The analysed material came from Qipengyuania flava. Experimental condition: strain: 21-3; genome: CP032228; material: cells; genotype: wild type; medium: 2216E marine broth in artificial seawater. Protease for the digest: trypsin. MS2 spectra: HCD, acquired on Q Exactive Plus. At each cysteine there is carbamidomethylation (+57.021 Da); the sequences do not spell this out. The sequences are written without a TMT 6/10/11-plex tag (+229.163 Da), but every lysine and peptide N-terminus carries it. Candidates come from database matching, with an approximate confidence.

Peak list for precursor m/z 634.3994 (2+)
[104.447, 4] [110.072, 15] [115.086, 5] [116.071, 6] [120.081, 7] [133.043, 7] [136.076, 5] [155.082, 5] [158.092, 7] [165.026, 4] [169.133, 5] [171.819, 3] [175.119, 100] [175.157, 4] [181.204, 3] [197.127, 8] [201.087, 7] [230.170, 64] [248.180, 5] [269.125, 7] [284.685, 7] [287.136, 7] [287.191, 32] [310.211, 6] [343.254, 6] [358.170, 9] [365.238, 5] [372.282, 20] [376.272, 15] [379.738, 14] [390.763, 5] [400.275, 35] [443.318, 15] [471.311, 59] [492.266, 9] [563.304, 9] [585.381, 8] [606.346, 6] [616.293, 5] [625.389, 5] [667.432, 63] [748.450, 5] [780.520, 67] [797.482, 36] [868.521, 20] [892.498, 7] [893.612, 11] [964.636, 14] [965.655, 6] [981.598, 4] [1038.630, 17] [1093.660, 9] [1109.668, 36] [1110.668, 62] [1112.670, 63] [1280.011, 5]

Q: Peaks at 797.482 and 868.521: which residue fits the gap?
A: The spacing of 71.039 matches alanine (A), whose residue mass is 71.037.

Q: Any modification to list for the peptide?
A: No.

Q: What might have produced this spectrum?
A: GLAPVLIAER (99%)

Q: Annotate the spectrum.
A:
y1	175.119
b6	780.520
tag ion	230.170
b5	667.432
b3	471.311
y7	797.482
b2	400.275
b1	287.191
y8	868.521
a2	372.282
a3	443.318
b8	964.636
y3-NH3	358.170
PV internal	197.127
y1-NH3	158.092
AE internal	201.087
y2-NH3	287.136
PVL internal	310.211
precursor-H2O 2+	625.389
PV-CO internal	169.133
y9	981.598

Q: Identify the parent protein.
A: Glycerol-3-phosphate acyltransferase (plsY, A0A3T1CK15), residues 70 to 79.

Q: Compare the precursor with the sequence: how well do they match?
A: The expected m/z is 634.4004, making the error -1.6 ppm.